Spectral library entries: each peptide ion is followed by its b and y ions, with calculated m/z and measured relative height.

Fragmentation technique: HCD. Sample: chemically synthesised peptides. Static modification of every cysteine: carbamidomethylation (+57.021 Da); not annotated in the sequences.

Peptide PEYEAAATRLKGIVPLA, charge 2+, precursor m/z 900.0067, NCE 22
227.1026 | 40 = b2 / 300.1918 | 949 = y3 / 399.2602 | 290 = y4 / 519.2086 | 40 = b4
569.3657 | 30 = y6 / 590.2457 | 30 = b5 / 661.2828 | 40 = b6 / 697.4607 | 30 = y7
700.8802 | 220 = b13^2 / 732.3199 | 20 = b7 / 750.4145 | 999 = b14^2 / 786.9590 | 80 = y15^2
798.9409 | 110 = b15^2 / 855.4828 | 420 = b16^2 / 1102.5527 | 50 = b10 / 1209.7678 | 30 = y12
1230.6477 | 120 = b11 / 1280.8049 | 30 = y13 / 1400.7533 | 110 = b13 / 1499.8217 | 410 = b14

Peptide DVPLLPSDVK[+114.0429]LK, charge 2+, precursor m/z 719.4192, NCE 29
147.1128 | 30 = y1 / 215.1026 | 30 = b2 / 260.1969 | 20 = y2 / 312.1554 | 90 = b3
425.2395 | 140 = b4 / 450.7611 | 40 = y7^2 / 502.3347 | 20 = y3 / 507.3031 | 80 = y8^2
538.3235 | 70 = b5 / 601.4032 | 40 = y4 / 612.3715 | 380 = y10^2 / 803.4622 | 30 = y6
900.5149 | 999 = y7 / 1013.5990 | 160 = y8 / 1126.6830 | 40 = y9 / 1223.7358 | 50 = y10

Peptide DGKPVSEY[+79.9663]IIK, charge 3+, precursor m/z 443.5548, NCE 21
147.1128 | 310 = y1 / 173.0557 | 60 = b2 / 249.1396 | 20 = b5^2 / 260.1969 | 240 = y2
292.6556 | 130 = b6^2 / 301.1506 | 60 = b3 / 308.6589 | 40 = y4^2 / 357.1768 | 50 = b7^2
373.1802 | 150 = y5^2 / 373.2809 | 170 = y3 / 398.2034 | 50 = b4 / 416.6963 | 889 = y6^2
478.6917 | 120 = b8^2 / 497.2718 | 749 = b5 / 514.7568 | 370 = y8^2 / 578.8043 | 330 = y9^2
584.3038 | 210 = b6 / 607.3151 | 400 = y10^2 / 616.3106 | 999 = y4 / 713.3464 | 110 = b7
745.3532 | 589 = y5 / 832.3852 | 500 = y6 / 956.3761 | 190 = b8 / 1028.5063 | 70 = y8
1069.4602 | 110 = b9

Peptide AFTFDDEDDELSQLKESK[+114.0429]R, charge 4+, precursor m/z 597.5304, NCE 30
175.1190 | 40 = y1 / 219.1128 | 230 = b2 / 320.1605 | 170 = b3 / 381.2169 | 40 = y5^2
401.5666 | 10 = y9^3 / 417.2568 | 20 = y2 / 437.7589 | 80 = y6^2 / 467.2289 | 30 = b4
501.7882 | 90 = y7^2 / 504.2889 | 80 = y3 / 545.3042 | 999 = y8^2 / 582.2559 | 50 = b5
601.8462 | 899 = y9^2 / 633.3315 | 180 = y4 / 666.3675 | 480 = y10^2 / 689.9870 | 20 = y16^3
697.2828 | 70 = b6 / 723.8810 | 559 = y11^2 / 761.4265 | 160 = y5 / 781.3945 | 500 = y12^2
826.3254 | 20 = b7 / 845.9158 | 110 = y13^2 / 874.5105 | 100 = y6 / 903.4292 | 140 = y14^2
941.3523 | 10 = b8 / 960.9427 | 380 = y15^2 / 1002.5691 | 20 = y7 / 1034.4769 | 30 = y16^2
1056.3793 | 30 = b9 / 1089.6011 | 50 = y8 / 1185.4219 | 20 = b10

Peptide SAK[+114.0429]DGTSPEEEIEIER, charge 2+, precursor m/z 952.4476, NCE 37
159.0764 | 40 = b2 / 175.1190 | 330 = y1 / 304.1616 | 130 = y2 / 401.2143 | 410 = b3
417.2456 | 220 = y3 / 516.2413 | 140 = b4 / 546.2882 | 200 = y4 / 573.2627 | 30 = b5
659.3723 | 240 = y5 / 674.3104 | 40 = b6 / 761.3424 | 20 = b7 / 788.4149 | 200 = y6
917.4575 | 230 = y7 / 1046.5000 | 80 = y8 / 1143.5529 | 999 = y9 / 1230.5848 | 509 = y10
1331.6326 | 170 = y11 / 1388.6539 | 529 = y12 / 1503.6809 | 410 = y13

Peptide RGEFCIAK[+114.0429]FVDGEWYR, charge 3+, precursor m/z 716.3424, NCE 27
175.1190 | 120 = y1 / 325.6394 | 70 = b5^2 / 338.1823 | 60 = y2 / 343.1725 | 50 = b3
382.1814 | 40 = b6^2 / 490.2408 | 110 = b4 / 524.2616 | 130 = y3 / 536.2484 | 40 = y8^2
538.7689 | 220 = b8^2 / 612.3032 | 120 = b9^2 / 650.2715 | 290 = b5 / 653.3042 | 80 = y4
657.3173 | 150 = y9^2 / 661.8373 | 90 = b10^2 / 692.8359 | 80 = y10^2 / 710.3256 | 639 = y5
719.3508 | 100 = b11^2 / 763.3556 | 559 = b6 / 825.3526 | 999 = y6 / 834.3927 | 909 = b7
924.4210 | 759 = y7 / 1071.4894 | 789 = y8 / 1076.5305 | 220 = b8 / 1313.6273 | 110 = y9
1384.6644 | 60 = y10

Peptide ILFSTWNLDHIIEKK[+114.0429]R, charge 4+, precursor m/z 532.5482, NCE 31
175.1190 | 40 = y1 / 227.1754 | 360 = b2 / 273.1795 | 10 = y3^2 / 374.2438 | 20 = b3
394.2429 | 30 = y5^2 / 417.2568 | 50 = y2 / 450.7849 | 40 = y6^2 / 519.3143 | 180 = y7^2
522.6231 | 90 = y11^3 / 545.3518 | 60 = y3 / 556.3057 | 140 = y12^3 / 576.8278 | 190 = y8^2
585.3163 | 160 = y13^3 / 614.3115 | 40 = b10^2 / 633.3699 | 250 = y9^2 / 634.3391 | 230 = y14^3
672.0338 | 30 = y15^3 / 674.3944 | 120 = y4 / 690.3913 | 829 = y10^2 / 783.4310 | 719 = y11^2
787.4785 | 180 = y5 / 833.9548 | 709 = y12^2 / 877.4708 | 999 = y13^2 / 900.5625 | 60 = y6
951.0051 | 100 = y14^2 / 1037.6215 | 80 = y7 / 1152.6484 | 40 = y8

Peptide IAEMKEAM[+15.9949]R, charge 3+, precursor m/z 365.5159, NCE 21
185.1284 | 80 = b2 / 325.6682 | 30 = y5^2 / 391.1884 | 150 = y6^2 / 393.1915 | 30 = y3
455.7097 | 230 = y7^2 / 491.2282 | 999 = y8^2 / 522.2341 | 70 = y4 / 650.3290 | 50 = y5
781.3695 | 20 = y6

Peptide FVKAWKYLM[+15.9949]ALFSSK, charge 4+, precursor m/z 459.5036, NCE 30
147.1128 | 170 = y1 / 234.1448 | 360 = y2 / 234.6263 | 70 = y4^2 / 247.1441 | 130 = b2
291.1683 | 20 = y5^2 / 321.1768 | 460 = y3 / 375.2391 | 30 = b3 / 395.2159 | 60 = b9^3
418.8950 | 30 = b10^3 / 446.2762 | 80 = b4 / 462.2605 | 10 = b7^2 / 468.2453 | 999 = y4
518.8026 | 40 = b8^2 / 530.2900 | 30 = y13^3 / 563.3129 | 70 = y14^3 / 581.3293 | 120 = y5
592.3203 | 90 = b9^2 / 602.3257 | 20 = y10^2 / 627.8388 | 180 = b10^2 / 632.3555 | 90 = b5
652.3665 | 120 = y6 / 684.3809 | 20 = b11^2 / 695.3654 | 20 = y11^2 / 730.8840 | 80 = y12^2
923.5138 | 10 = b7 / 1075.5492 | 10 = y9

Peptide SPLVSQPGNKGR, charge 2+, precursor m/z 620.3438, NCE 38
175.1190 | 40 = y1 / 185.0921 | 330 = b2 / 232.1404 | 40 = y2 / 298.1761 | 649 = b3
314.6799 | 30 = y6^2 / 360.2354 | 30 = y3 / 397.2445 | 140 = b4 / 422.2252 | 20 = y8^2
471.7594 | 40 = y9^2 / 474.2783 | 10 = y4 / 484.2766 | 40 = b5 / 528.3015 | 20 = y10^2
531.2997 | 50 = y5 / 576.8278 | 50 = y11^2 / 612.3351 | 40 = b6 / 628.3525 | 889 = y6
756.4111 | 140 = y7 / 843.4431 | 999 = y8 / 942.5115 | 380 = y9 / 1055.5956 | 160 = y10

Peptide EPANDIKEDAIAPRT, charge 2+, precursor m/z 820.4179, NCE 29
227.1026 | 70 = b2 / 276.1666 | 40 = y2 / 298.1397 | 30 = b3 / 373.2194 | 709 = y3
412.1827 | 40 = b4 / 444.2565 | 929 = y4 / 500.7747 | 140 = y9^2 / 527.2096 | 100 = b5
557.3168 | 370 = y10^2 / 614.8303 | 80 = y11^2 / 628.3777 | 659 = y6 / 640.2937 | 130 = b6
671.8517 | 270 = y12^2 / 707.3702 | 240 = y13^2 / 743.4046 | 480 = y7 / 755.8966 | 849 = y14^2
760.8888 | 330 = b14^2 / 768.3887 | 40 = b7 / 872.4472 | 829 = y8 / 897.4312 | 40 = b8
1000.5422 | 999 = y9 / 1083.4952 | 30 = b10 / 1113.6262 | 400 = y10 / 1196.5793 | 60 = b11
1228.6532 | 210 = y11 / 1267.6165 | 40 = b12 / 1342.6962 | 150 = y12 / 1413.7333 | 140 = y13

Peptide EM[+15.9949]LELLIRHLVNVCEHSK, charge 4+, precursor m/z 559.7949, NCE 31
147.1128 | 146 = y1 / 234.1448 | 229 = y2 / 277.0853 | 187 = b2 / 330.6421 | 42 = y5^2
371.2037 | 208 = y3 / 380.1763 | 166 = y6^2 / 422.2409 | 42 = b10^3 / 437.1978 | 208 = y7^2
460.2385 | 42 = y11^3 / 497.9331 | 42 = y12^3 / 500.2463 | 333 = y4 / 535.6278 | 270 = y13^3
573.3225 | 479 = y14^3 / 576.3157 | 250 = b9^2 / 616.3367 | 583 = y15^3 / 632.8577 | 187 = b10^2
654.0314 | 958 = y16^3 / 660.2770 | 999 = y5 / 689.8541 | 166 = y11^2 / 739.4134 | 62 = b12^2
746.3961 | 270 = y12^2 / 759.3454 | 354 = y6 / 802.9381 | 354 = y13^2 / 859.4802 | 395 = y14^2
873.3883 | 874 = y7 / 924.0015 | 104 = y15^2 / 972.4567 | 146 = y8

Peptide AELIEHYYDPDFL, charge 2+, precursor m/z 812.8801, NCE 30
132.1019 | 150 = y1 / 201.0870 | 430 = b2 / 279.1703 | 779 = y2 / 314.1711 | 280 = b3
394.1973 | 20 = y3 / 491.2500 | 340 = y4 / 556.2977 | 60 = b5 / 567.7587 | 40 = b9^2
606.2770 | 50 = y5 / 673.7986 | 30 = b11^2 / 693.3566 | 380 = b6 / 747.3328 | 30 = b12^2
856.4199 | 440 = b7 / 1019.4833 | 290 = b8 / 1069.4625 | 20 = y8 / 1134.5103 | 999 = b9
1198.5051 | 20 = y9 / 1311.5892 | 20 = y10 / 1346.5900 | 769 = b11 / 1493.6583 | 50 = b12